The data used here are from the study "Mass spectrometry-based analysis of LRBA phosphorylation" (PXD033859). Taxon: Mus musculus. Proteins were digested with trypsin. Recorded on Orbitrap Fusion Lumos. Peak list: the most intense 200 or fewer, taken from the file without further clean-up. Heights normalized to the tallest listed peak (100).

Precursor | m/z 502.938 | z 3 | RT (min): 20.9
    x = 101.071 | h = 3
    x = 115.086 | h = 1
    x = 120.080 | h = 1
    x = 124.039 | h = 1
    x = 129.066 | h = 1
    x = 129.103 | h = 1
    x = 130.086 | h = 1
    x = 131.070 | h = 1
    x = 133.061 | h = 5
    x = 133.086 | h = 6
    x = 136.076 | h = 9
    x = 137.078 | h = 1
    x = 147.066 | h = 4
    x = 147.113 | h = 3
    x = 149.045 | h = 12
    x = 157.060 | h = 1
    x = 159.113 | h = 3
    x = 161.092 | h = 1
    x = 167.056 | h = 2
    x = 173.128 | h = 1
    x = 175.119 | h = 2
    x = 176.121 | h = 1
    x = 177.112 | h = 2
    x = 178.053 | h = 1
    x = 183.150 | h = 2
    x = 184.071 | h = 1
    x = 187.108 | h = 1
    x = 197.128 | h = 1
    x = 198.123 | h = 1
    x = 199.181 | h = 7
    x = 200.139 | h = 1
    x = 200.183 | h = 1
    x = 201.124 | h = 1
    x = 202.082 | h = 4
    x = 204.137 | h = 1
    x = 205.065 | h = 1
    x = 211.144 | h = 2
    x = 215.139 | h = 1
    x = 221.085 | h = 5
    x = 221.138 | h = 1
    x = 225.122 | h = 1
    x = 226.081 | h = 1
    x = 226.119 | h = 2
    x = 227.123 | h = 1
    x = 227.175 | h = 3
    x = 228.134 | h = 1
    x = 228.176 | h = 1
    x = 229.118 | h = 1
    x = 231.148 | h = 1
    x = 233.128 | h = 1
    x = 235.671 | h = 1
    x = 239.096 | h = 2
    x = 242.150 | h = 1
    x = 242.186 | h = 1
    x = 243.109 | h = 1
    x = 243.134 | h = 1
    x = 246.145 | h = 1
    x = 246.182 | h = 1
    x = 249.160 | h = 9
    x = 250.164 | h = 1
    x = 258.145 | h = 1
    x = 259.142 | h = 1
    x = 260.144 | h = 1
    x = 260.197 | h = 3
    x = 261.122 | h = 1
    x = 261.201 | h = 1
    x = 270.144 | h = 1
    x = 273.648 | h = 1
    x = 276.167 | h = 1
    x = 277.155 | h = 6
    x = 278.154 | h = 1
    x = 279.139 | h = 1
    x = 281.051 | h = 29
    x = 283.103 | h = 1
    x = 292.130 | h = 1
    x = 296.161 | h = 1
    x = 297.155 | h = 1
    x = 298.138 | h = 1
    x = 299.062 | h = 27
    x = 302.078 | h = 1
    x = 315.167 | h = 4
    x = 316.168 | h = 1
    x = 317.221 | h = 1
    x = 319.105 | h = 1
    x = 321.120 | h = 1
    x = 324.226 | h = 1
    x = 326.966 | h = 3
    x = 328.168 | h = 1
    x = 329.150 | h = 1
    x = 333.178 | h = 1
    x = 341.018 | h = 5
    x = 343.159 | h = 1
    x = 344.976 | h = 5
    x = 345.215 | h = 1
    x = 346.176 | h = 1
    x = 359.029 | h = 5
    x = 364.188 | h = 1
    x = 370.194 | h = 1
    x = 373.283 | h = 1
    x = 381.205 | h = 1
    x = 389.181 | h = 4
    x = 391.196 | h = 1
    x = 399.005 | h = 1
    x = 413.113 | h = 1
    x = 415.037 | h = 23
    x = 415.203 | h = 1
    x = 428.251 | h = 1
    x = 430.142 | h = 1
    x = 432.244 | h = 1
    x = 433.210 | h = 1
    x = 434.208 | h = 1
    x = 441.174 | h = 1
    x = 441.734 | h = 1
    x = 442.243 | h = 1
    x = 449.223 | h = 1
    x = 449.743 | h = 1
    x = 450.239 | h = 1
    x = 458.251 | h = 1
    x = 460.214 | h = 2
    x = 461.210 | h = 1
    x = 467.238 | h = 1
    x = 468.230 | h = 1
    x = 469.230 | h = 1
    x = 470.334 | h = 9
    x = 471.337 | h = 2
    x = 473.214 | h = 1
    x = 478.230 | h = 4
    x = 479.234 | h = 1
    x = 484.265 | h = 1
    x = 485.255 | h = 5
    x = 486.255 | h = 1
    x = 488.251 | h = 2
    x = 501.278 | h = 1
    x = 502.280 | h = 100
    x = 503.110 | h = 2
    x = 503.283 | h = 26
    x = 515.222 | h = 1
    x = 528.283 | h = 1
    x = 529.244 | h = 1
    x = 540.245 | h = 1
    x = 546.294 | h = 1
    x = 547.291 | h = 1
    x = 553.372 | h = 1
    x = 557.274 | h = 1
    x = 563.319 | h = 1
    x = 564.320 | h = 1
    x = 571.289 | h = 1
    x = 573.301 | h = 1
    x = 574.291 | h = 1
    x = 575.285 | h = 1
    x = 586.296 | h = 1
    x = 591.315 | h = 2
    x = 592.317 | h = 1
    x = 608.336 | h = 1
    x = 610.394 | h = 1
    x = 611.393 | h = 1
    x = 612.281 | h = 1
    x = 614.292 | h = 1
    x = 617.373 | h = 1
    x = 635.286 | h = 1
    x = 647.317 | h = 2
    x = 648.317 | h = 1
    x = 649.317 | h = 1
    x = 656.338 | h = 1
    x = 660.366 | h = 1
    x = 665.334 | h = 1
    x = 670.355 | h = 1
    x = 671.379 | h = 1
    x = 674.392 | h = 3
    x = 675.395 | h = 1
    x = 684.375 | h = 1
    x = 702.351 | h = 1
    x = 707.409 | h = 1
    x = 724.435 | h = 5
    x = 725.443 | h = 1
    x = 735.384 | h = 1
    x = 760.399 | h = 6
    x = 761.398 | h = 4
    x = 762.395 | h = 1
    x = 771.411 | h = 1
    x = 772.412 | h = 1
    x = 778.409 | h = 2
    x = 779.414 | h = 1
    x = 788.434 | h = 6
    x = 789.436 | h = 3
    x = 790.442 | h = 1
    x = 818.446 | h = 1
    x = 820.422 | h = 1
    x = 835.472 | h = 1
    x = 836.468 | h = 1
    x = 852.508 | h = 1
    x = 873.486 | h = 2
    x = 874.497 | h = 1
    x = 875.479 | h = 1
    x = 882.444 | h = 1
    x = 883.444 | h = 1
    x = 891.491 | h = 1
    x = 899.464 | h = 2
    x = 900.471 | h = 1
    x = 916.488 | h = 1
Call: YLSNLQNGM(+15.99)PLLK (confident, 99%)
PTMs: oxidation on M9
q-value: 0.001
Protein: Lipopolysaccharide-responsive and beige-like anchor protein (Lrba, Q9ESE1)
Residues: 554-566
Organism: Mus musculus
Neutral mass: 1505.792 Da
Fragment annotation: imm. Q (101.071); y1-H2O (129.103); y1-NH3 (130.086); imm. Y (136.076); imm. Y 13C (137.078); y1 (147.113); y4++ (235.671); y2-H2O (242.186); a2 (249.160); a2 13C (250.164); b2-H2O (259.142); y2 (260.197); y2 13C (261.201); b2 (277.155); int(LSN-H2O) (297.155); int(LSN) (315.167); int(LSN) 13C (316.168); int(NGM(+15.99)) (319.105); int(PLL) (324.226); b3-H2O (346.176); b3 (364.188); y3 (373.283); int(GM(+15.99)PL) (415.203); int(LSNL) (428.251); y8-NH3++ (450.239); y4 (470.334); y4 13C (471.337); b4 (478.230); b4 13C (479.234); y5-CH4SO (553.372); a5 (563.319); a5 13C (564.320); b5-H2O (573.301); b5-NH3 (574.291); b5 (591.315); b5 13C (592.317); y6-CH4SO (610.394); y6-CH4SO 13C (611.393); y5 (617.373); y6 (674.392); y6 13C (675.395); b6-NH3 (702.351); y7-CH4SO (724.435); y7-CH4SO 13C (725.443); y7-NH3 (771.411); y7-NH3 13C (772.412); y7 (788.434); y7 13C (789.436); y7 13C2 (790.442); y8-NH3 (899.464); y8-NH3 13C (900.471); y8 (916.488)